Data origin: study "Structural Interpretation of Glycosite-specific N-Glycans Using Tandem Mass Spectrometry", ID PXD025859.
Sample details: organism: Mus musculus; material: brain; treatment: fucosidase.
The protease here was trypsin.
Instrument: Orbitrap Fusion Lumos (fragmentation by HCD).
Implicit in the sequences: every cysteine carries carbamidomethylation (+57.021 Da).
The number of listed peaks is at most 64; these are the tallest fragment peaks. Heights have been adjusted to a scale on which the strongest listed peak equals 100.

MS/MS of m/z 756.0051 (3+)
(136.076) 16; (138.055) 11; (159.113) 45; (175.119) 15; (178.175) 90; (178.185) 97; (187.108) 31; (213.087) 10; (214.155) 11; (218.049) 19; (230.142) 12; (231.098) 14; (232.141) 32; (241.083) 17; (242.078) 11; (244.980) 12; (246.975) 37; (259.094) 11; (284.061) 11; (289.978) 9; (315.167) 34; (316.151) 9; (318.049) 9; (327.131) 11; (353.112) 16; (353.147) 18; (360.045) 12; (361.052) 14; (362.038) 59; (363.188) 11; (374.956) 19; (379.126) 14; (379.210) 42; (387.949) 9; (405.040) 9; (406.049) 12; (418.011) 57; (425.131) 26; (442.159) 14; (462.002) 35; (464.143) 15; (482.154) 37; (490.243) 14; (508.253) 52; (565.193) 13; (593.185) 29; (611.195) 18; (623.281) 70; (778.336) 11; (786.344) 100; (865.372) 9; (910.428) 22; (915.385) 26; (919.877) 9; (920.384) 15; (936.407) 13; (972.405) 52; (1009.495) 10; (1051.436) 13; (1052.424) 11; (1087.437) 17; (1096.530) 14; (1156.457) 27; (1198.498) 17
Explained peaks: imm. Y = 136.076, a2 = 159.113, b2 = 187.108, y4-17^2 = 231.098, b3 = 315.167, y3 = 363.188, y6 = 778.336, y7 = 865.372, y16^2 = 919.877, y16^2 isotope = 920.384, y8 = 936.407, y9 = 1051.436, y10 = 1198.498
Ranked matches:
  SVQLPNDDAQFDASHYDSEK 90%
Mass error: +5.0 ppm | Bond coverage: 9 of 19 | Order not shown by the fragments: S1-V2, P5-Q10, H15-D17, S18-K20